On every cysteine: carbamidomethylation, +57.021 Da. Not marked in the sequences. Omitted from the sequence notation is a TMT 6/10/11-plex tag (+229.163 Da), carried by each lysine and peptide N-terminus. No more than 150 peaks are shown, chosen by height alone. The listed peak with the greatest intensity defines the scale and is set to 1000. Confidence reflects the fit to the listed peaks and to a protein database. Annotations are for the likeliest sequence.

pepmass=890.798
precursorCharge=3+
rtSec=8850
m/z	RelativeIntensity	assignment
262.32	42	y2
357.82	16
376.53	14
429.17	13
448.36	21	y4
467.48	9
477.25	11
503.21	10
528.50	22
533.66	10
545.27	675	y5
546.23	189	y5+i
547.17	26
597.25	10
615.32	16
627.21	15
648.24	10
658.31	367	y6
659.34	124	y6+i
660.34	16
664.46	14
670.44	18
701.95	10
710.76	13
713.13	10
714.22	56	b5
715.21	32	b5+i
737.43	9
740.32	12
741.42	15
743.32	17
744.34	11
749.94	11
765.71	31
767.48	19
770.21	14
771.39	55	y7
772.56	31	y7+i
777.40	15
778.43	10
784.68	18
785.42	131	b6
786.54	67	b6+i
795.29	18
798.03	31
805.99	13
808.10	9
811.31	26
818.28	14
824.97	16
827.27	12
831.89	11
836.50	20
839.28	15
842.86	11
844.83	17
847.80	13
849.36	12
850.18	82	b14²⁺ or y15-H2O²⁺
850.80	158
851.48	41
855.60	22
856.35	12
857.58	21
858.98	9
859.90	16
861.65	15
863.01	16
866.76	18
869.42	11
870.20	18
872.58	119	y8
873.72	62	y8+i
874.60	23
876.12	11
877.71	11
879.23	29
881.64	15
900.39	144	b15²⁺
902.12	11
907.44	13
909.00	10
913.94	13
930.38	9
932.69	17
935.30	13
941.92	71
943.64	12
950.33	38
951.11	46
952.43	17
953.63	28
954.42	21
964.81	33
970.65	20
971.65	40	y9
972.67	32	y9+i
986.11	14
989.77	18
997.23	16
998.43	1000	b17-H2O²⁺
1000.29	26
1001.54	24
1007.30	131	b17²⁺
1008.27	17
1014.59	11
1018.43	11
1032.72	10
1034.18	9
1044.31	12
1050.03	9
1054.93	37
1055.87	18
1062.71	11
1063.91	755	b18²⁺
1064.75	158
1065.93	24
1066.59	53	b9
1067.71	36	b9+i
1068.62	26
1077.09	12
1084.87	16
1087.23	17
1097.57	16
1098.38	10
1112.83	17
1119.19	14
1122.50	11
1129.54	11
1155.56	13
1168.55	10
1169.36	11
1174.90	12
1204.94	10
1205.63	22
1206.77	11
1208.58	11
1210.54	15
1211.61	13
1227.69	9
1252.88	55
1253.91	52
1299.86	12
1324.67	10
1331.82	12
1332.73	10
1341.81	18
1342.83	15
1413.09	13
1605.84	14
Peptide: AGQEVAPALWSDNMVTLLPGESR
Reliability: 0.99
Theoretical neutral mass: 2669.3686 Da
Bond coverage: 10 of 22
Protein match: Exo-beta-D-glucosaminidase (PAPYR_3238, A0ABQ8UQ41)
Residues: 1245-1267

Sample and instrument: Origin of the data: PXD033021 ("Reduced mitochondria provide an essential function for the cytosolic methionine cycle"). Species sampled: Paratrimastix pyriformis. Enzyme used for proteolysis: trypsin. Fragment spectra were generated by CID and measured on Orbitrap Fusion. Fragments were measured at unit resolution, so match them within 0.5 m/z.